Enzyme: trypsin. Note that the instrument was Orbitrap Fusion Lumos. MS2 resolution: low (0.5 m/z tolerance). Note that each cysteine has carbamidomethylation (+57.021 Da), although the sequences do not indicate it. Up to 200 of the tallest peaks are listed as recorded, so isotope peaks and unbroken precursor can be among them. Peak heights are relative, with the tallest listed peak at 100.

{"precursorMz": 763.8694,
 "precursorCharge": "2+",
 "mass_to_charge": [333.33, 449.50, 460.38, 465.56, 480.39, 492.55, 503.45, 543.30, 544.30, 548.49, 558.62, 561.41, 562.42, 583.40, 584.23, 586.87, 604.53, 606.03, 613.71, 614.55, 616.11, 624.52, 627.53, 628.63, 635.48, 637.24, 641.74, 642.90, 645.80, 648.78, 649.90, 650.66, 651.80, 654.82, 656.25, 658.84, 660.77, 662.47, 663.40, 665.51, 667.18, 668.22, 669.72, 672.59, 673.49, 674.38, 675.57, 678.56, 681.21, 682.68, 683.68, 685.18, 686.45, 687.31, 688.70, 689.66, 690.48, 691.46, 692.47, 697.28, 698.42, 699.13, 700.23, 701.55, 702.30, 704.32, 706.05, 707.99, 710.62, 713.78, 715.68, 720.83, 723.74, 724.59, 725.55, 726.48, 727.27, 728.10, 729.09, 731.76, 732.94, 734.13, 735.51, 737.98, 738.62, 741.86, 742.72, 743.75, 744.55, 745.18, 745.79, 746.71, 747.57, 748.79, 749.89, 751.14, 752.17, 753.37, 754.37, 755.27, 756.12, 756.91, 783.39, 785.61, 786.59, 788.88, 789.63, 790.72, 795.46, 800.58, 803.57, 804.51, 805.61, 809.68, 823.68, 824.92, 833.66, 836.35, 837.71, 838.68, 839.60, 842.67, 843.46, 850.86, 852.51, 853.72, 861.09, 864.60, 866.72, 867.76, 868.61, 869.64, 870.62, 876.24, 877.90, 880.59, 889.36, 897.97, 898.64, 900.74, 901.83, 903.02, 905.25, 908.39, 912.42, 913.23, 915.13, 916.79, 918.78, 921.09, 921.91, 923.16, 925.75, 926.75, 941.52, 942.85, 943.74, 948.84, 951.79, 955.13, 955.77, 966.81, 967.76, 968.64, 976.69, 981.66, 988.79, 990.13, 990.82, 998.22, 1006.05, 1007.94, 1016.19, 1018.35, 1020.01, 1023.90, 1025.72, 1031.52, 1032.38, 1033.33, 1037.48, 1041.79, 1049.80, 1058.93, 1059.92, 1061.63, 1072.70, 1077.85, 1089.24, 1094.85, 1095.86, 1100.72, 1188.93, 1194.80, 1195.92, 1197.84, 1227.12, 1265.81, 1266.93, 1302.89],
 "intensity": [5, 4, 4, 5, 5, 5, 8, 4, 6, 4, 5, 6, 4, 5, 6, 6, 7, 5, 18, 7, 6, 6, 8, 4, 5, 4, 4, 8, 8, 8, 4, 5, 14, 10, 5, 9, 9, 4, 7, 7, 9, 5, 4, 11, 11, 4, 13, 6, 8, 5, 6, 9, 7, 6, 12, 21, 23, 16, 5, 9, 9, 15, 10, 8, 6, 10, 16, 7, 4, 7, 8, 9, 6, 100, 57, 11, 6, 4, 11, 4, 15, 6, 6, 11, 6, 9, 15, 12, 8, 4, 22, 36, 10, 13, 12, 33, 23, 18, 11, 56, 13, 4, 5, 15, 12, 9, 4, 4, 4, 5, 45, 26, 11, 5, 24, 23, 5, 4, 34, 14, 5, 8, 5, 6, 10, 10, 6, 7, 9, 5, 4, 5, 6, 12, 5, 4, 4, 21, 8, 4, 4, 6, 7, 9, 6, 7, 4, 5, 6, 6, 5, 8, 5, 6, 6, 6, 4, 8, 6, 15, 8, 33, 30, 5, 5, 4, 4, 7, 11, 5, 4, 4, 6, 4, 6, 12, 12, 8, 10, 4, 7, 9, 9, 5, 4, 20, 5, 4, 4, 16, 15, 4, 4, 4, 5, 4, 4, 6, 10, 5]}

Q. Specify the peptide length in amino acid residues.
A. Residues: 13.

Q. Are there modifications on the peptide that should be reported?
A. Nope.

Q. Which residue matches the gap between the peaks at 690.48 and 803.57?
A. The match is leucine or isoleucine (L/I): gap 113.09, residue mass 113.08.

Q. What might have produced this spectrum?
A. SDVMQELPFFASR
Match confidence: 0.99

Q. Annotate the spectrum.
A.
333.33,y3
480.39,y4
561.41,b5
613.71,y10²⁺
627.53,y5
628.63,y5 M+1
690.48,b6
724.59,y6
725.55,y6 M+1
755.27,prec-H2O²⁺
785.61,b7-H2O
803.57,b7
804.51,b7 M+1
837.71,y7
838.68,y7 M+1
966.81,y8
1094.85,y9
1194.80,b10
1265.81,b11

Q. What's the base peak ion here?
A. The m/z 724.59 peak is y6, meaning the last 6 residues (PFFASR), charge 1+.